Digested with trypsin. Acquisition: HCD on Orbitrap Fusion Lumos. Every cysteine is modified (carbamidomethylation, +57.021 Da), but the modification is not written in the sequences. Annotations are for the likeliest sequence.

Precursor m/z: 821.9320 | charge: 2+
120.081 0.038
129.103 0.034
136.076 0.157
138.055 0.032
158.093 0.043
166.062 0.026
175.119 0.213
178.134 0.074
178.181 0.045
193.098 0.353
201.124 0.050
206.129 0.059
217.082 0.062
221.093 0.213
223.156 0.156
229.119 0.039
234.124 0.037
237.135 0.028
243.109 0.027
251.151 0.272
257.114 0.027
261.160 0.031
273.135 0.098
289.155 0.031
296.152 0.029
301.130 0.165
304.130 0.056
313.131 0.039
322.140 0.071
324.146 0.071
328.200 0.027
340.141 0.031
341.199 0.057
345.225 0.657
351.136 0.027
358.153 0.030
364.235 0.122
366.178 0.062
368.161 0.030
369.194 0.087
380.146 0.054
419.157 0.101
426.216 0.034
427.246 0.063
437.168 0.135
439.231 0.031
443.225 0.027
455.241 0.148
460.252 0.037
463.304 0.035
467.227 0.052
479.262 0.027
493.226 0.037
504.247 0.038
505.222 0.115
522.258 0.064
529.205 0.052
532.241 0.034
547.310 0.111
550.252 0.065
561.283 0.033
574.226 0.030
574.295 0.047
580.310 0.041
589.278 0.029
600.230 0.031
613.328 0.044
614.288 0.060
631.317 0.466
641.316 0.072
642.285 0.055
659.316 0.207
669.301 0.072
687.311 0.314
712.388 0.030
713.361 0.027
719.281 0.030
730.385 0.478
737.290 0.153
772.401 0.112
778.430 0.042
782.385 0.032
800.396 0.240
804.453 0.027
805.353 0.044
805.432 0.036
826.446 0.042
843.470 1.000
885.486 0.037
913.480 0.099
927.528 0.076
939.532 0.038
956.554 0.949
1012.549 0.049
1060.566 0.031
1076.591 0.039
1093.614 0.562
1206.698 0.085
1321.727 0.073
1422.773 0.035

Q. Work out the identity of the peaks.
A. 136.076 -> imm. Y, 158.093 -> y1-NH3, 175.119 -> y1, 193.098 -> a2, 201.124 -> internal DL-CO, 217.082 -> internal TD, 221.093 -> b2, 223.156 -> internal LH-CO, 229.119 -> internal DL, 251.151 -> internal LH, 304.130 -> b3-H2O, 322.140 -> b3, 328.200 -> y3-NH3, 345.225 -> y3, 364.235 -> internal LHL, 366.178 -> internal DLH, 380.146 -> internal YTD, 419.157 -> b4-H2O, 437.168 -> b4, 443.225 -> y4-NH3, 460.252 -> y4, 463.304 -> internal HLLV, 467.227 -> internal TDLH, 479.262 -> internal DLHL, 522.258 -> a5, 532.241 -> b5-H2O, 547.310 -> y10++, 550.252 -> b5, 574.295 -> y5, 614.288 -> y6-NH3, 631.317 -> y6, 641.316 -> b12-NH3++, 659.316 -> a6, 669.301 -> b6-H2O, 687.311 -> b6, 713.361 -> y7-NH3, 730.385 -> y7, 772.401 -> a7, 782.385 -> b7-H2O, 800.396 -> b7, 826.446 -> y8-NH3, 843.470 -> y8, 885.486 -> a8, 913.480 -> b8, 939.532 -> y9-NH3, 956.554 -> y9, 1012.549 -> b9, 1076.591 -> y10-NH3, 1093.614 -> y10, 1206.698 -> y11, 1321.727 -> y12, 1422.773 -> y13

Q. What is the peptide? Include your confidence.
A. GYTDLHLLVGNDGLR (high, 99%)

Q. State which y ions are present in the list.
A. y1, y3, y4, y5, y6, y7, y8, y9, y10, y11, y12 and y13.

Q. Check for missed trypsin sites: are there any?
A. Count: 0.

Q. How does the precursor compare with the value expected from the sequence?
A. The calculated value is m/z 821.9310, and the resulting error is +1.2 ppm.